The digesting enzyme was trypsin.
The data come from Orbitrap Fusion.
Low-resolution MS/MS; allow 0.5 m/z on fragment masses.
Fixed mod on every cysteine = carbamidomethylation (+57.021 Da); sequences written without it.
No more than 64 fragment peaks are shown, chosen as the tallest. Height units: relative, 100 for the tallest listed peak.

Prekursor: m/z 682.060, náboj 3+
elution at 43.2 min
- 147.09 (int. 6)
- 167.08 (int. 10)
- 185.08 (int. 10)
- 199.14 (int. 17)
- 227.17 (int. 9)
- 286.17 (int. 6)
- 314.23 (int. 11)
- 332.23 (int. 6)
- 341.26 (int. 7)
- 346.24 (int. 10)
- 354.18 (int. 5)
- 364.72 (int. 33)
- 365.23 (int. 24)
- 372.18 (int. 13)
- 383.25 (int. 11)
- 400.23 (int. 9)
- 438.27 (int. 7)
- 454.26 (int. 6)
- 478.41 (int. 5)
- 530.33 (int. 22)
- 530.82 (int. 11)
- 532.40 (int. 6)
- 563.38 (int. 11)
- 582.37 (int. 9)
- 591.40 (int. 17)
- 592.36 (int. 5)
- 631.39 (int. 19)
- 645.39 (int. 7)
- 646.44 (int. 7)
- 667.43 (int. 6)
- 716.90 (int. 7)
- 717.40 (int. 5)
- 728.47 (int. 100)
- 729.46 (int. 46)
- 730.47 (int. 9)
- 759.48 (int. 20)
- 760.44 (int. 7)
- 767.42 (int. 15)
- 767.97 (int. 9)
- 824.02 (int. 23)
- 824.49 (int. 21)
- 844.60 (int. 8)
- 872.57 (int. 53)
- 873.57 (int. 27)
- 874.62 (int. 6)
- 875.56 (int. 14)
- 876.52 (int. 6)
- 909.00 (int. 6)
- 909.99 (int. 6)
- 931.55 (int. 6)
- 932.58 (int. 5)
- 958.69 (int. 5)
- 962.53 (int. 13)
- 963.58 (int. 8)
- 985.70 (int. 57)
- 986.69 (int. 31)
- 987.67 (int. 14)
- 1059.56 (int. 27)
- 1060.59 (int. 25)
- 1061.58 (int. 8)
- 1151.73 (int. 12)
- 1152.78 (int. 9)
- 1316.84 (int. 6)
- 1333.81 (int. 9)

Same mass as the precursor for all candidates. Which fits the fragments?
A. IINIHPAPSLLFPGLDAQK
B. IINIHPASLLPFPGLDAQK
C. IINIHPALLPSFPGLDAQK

C fits best.

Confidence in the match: 0.99
What each peak is: y7 = 728.47; b9 = 985.70; b8 = 872.57; y7 M+1 = 729.46; y7++ = 364.72; b9 M+1 = 986.69; y10 = 1059.56; b8 M+1 = 873.57; y10++ = 530.33; b7 = 759.48; y6 = 631.39; b5 = 591.40; a2 = 199.14; y8 = 875.56; y9 = 962.53; b11-H2O = 1151.73; a5 = 563.38; y3 = 346.24; b11-H2O M+1 = 1152.78; b2 = 227.17; a8 = 844.60; y9 M+1 = 963.58; y8++ = 438.27; b7 M+1 = 760.44; b3 = 341.26; b4 = 454.26; b12 = 1316.84; y1 = 147.09; b5 M+1 = 592.36